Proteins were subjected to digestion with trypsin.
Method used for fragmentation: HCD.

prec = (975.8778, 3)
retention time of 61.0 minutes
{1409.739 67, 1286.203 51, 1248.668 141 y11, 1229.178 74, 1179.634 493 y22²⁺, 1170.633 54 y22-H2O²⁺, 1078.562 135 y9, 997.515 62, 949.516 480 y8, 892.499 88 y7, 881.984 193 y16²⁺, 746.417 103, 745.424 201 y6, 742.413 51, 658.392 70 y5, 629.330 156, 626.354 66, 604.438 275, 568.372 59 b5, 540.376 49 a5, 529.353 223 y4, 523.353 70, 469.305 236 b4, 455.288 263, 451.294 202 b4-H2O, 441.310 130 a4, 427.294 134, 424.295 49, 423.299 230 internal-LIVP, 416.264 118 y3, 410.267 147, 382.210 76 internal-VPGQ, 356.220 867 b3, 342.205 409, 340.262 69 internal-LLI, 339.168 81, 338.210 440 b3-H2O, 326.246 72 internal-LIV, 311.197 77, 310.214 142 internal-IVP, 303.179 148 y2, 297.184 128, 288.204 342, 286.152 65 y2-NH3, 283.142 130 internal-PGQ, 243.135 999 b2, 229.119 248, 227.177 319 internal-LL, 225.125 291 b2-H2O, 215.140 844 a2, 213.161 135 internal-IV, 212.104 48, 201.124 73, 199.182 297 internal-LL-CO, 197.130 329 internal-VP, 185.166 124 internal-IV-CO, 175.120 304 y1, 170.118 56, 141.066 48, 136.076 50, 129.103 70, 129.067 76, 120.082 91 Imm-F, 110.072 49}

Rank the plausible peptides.
ELLIVPGQVVDRSTGIGIEGFSELIQR
Probability correct: 0.99
Other candidates: none

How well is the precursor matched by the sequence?
Theoretical m/z 975.8730; mass error +4.9 ppm.

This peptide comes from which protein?
Polyunsaturated fatty acid lipoxygenase ALOX15B (ALOX15B, O15296), residues 418 to 444.